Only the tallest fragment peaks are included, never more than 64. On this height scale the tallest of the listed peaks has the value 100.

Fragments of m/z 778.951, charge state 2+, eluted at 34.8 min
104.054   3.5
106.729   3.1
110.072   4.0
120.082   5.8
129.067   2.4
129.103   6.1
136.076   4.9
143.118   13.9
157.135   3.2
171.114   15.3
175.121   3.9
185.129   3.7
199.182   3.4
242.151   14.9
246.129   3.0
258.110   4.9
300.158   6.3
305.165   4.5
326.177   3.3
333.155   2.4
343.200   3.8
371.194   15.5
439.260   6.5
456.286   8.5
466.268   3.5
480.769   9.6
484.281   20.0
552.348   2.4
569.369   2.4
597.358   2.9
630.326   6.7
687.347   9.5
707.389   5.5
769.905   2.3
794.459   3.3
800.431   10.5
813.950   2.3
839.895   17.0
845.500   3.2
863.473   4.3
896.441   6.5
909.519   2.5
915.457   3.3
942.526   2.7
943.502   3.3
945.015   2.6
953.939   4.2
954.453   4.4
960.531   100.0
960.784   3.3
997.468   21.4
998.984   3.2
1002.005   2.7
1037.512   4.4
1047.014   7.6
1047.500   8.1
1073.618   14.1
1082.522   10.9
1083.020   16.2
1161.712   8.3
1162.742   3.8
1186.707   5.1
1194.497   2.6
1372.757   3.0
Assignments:
ion	m/z
y9	960.531
b5	484.281
b4	371.194
b3	242.151
y10	1073.618
y9++	480.769
a5	456.286
GEL internal	300.158
immonium F	120.082
y6	707.389
y11	1186.707
AGE internal	258.110
y8	863.473
y1	175.121
a4	343.200
b2	185.129
b5-H2O	466.268
y9-NH3	943.502
a2	157.135
y13	1372.757
b6	597.358
y9-H2O	942.526
a6	569.369
AG internal	129.067
Candidate: IAGELLPGVFQVSAR - 99%
Modifications: none; Monoisotopic mass: 1555.8722 Da; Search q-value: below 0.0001; Protein: Pyruvate:ferredoxin oxidoreductase (DEACI_1060, A0A8S0XVN2); Neutral mass: 1555.887 Da; Order not fixed by the main ion series: I1-A2, G8-V9, F10-A14

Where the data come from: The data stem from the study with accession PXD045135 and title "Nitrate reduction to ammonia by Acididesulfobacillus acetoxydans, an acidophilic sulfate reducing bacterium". The sample was taken from Acididesulfobacillus acetoxydans. Conditions of this sample: strain: DSM 29876; material: cells; medium: anoxic basal medium with glycerol and yeast extract; time: mid-exponential phase; treatment: nitrate as electron acceptor (20 mM nitrate). The peptides result from digestion with trypsin. Instrument: Orbitrap Exploris 480; fragmentation: HCD.